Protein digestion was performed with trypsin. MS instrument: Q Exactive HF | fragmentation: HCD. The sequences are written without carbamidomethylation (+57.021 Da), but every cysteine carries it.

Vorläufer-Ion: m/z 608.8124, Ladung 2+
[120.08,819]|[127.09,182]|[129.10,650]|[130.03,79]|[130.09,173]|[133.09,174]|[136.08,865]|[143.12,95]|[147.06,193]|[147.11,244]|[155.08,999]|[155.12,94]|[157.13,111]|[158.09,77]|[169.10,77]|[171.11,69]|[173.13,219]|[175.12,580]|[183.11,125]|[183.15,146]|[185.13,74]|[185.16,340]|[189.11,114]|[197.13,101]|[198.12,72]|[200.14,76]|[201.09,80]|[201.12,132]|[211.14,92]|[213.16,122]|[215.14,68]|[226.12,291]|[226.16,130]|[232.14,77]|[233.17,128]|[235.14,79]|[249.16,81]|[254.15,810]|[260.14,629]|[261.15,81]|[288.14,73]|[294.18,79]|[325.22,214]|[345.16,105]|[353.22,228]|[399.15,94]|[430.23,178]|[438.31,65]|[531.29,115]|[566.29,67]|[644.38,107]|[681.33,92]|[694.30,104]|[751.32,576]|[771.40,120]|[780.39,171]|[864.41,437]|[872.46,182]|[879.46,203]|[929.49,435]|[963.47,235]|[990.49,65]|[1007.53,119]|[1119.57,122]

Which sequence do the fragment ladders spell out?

The precursor has m/z 608.8124 and charge 2+, which gives a neutral mass of 1215.610 Da.

y series (read from the C-terminus; start 19.018, water plus a proton):
y1 175.12: +156.10 = R
y2 232.14: +57.02 = G
y ion 694.30: +462.16 = a gap (residues unknown)
y ion 751.32: +57.02 = G
y ion 864.41: +113.09 = L/I
y ion 963.47: +99.06 = V
y ion 1119.57: +156.10 = a gap that could be R, or G + V
Delta mass, final y ion to intact peptide (MH+): 97.05 = P

From the N-terminus, the b series, with one proton (1.007) as its origin:
b2 155.08: +154.07 = a gap that could be G + P
b3 254.15: +99.07 = V
b4 353.22: +99.07 = V

Across the two ladders, b 155.08 to the complement of y 1119.57: 57.03 = G

From these steps alone: PGVVLG(462.16 Da)GR. I and L are not distinguished.

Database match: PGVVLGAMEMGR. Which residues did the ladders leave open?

AMEM accounts for the 462.16 gap (calc. 462.161).
Calculated mass 1215.610 Da; observed 1215.610 Da.

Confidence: firm, 99%
Peak labels: 127.09 is a2; 155.08 is b2; 158.09 is y1-NH3; 175.12 is y1; 226.16 is a3; 232.14 is y2; 254.15 is b3; 325.22 is a4; 353.22 is b4; 694.30 is y6; 751.32 is y7; 864.41 is y8; 963.47 is y9; 1119.57 is y11